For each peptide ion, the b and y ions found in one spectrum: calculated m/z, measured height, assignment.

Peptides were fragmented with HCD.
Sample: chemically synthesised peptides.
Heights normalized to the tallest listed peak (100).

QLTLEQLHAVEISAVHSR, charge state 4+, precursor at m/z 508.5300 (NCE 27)
525.946; 100 "y(14)^3+"
597.323; 79 "y(16)^3+"
563.641; 59 "y(15)^3+"
399.210; 47 "y(3)"
656.347; 43 "y(6)"
788.416; 33 "y(14)^2+"
603.323; 28 "y(11)^2+"
569.315; 26 "y(5)"
498.278; 25 "y(4)"
328.677; 25 "y(6)^2+"
499.275; 20 "y(9)^2+"
482.932; 18 "y(13)^3+"
242.150; 17 "b(2)"
200.109; 16 "y(3)^2+"
262.151; 15 "y(2)"
534.793; 15 "y(10)^2+"
659.865; 13 "y(12)^2+"
723.894; 13 "y(13)^2+"
402.551; 11 "y(11)^3+"
249.643; 9 "y(4)^2+"
385.219; 9 "y(7)^2+"
769.432; 7 "y(7)"
285.161; 7 "y(5)^2+"
898.474; 7 "y(8)"
440.246; 7 "y(12)^3+"
449.741; 6 "y(8)^2+"
635.018; 6 "y(17)^3+"
567.319; 6 "b(10)^2+"
631.841; 5 "b(11)^2+"
585.324; 5 "b(5)"
482.267; 5 "b(8)^2+"
343.198; 5 "b(3)"
997.543; 4 "y(9)"
895.481; 4 "y(16)^2+"
844.958; 4 "y(15)^2+"
175.119; 3 "y(1)"
688.383; 2 "b(12)^2+"
713.383; 2 "b(6)"
456.282; 2 "b(4)"

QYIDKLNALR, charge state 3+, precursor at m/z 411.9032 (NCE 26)
415.248; 100 "y(7)^2+"
473.283; 88 "y(4)"
471.790; 73 "y(8)^2+"
586.367; 59 "y(5)"
357.735; 39 "y(6)^2+"
359.240; 30 "y(3)"
553.322; 14 "y(9)^2+"
829.489; 14 "y(7)"
175.119; 12 "y(1)"
288.203; 12 "y(2)"
714.462; 9 "y(6)"
293.687; 3 "y(5)^2+"
292.129; 2 "b(2)"
405.213; 1 "b(3)"
761.419; 1 "b(6)"
180.124; 1 "y(3)^2+"

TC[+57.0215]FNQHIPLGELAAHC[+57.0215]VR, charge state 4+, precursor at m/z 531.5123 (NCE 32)
611.822; 100 "y(11)^2+"
713.351; 32 "y(6)"
394.661; 28 "b(6)^2+"
262.086; 26 "b(2)"
642.314; 25 "y(5)"
571.277; 25 "y(4)"
621.321; 24 "y(16)^3+"
506.753; 22 "y(9)^2+"
1012.499; 19 "y(9)"
788.314; 18 "b(6)"
563.295; 16 "y(10)^2+"
408.217; 16 "y(11)^3+"
434.218; 13 "y(3)"
175.119; 13 "y(1)"
826.435; 12 "y(7)"
668.364; 11 "y(12)^2+"
286.142; 11 "y(4)^2+"
357.179; 9 "y(6)^2+"
572.298; 9 "y(15)^3+"
413.721; 9 "y(7)^2+"
674.665; 9 "y(17)^3+"
321.661; 7 "y(5)^2+"
651.255; 7 "b(5)"
736.893; 6 "y(13)^2+"
1222.636; 4 "y(11)"
901.398; 4 "b(7)"
1125.583; 4 "y(10)"
274.187; 4 "y(2)"
451.203; 4 "b(7)^2+"
955.478; 2 "y(8)"
491.598; 2 "y(13)^3+"
409.154; 1 "b(3)"
556.271; 1 "b(9)^2+"

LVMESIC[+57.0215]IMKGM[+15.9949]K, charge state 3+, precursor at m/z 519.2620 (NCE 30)
672.313; 100 "y(11)^2+"
213.160; 41 "b(2)"
542.272; 37 "y(9)^2+"
147.113; 35 "y(1)"
606.793; 33 "y(10)^2+"
883.420; 29 "y(7)"
721.847; 25 "y(12)^2+"
723.389; 16 "y(6)"
610.305; 15 "y(5)"
351.170; 8 "y(3)"
996.504; 6 "y(8)"
240.136; 5 "y(4)^2+"
442.214; 5 "y(7)^2+"

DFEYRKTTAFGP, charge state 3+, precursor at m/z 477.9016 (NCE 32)
116.071; 100 "y(1)"
173.092; 79 "y(2)"
263.103; 20 "b(2)"
585.301; 13 "y(10)^2+"
392.145; 7 "b(3)"
658.835; 5 "y(11)^2+"
520.780; 4 "y(9)^2+"
721.388; 3 "y(7)"
320.160; 3 "y(3)"
711.310; 2 "b(5)"
556.772; 2 "b(9)^2+"
839.405; 1 "b(6)"
630.306; 1 "b(10)^2+"
439.248; 1 "y(8)^2+"
391.198; 1 "y(4)"
420.206; 1 "b(6)^2+"

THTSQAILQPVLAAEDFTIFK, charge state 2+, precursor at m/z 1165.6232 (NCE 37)
239.114; 100 "b(2)"
626.289; 69 "b(6)"
739.373; 53 "b(7)"
980.516; 37 "b(9)"
294.181; 34 "y(2)"
340.162; 34 "b(3)"
852.457; 32 "b(8)"
1350.730; 30 "y(12)"
962.494; 20 "b(18)^2+"
555.252; 19 "b(5)"
508.313; 18 "y(4)"
655.381; 10 "y(5)"
1154.609; 9 "y(10)"
147.113; 8 "y(1)"

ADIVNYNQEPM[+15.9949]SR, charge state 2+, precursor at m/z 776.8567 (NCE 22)
1154.490; 100 "y(9)"
506.239; 93 "y(4)"
877.383; 67 "y(7)"
300.155; 54 "b(3)"
1040.447; 48 "y(8)"
1047.474; 45 "b(9)"
635.282; 41 "y(5)"
399.224; 39 "b(4)"
627.283; 36 "y(10)^2+"
676.330; 29 "b(6)"
763.340; 28 "y(6)"
683.825; 17 "y(11)^2+"
513.267; 17 "b(5)"
918.432; 16 "b(8)"
577.748; 15 "y(9)^2+"
1253.558; 15 "y(10)"
790.373; 10 "b(7)"
262.151; 6 "y(2)"
175.119; 3 "y(1)"
1291.562; 3 "b(11)"
409.186; 1 "y(3)"
520.727; 1 "y(8)^2+"
187.071; 1 "b(2)"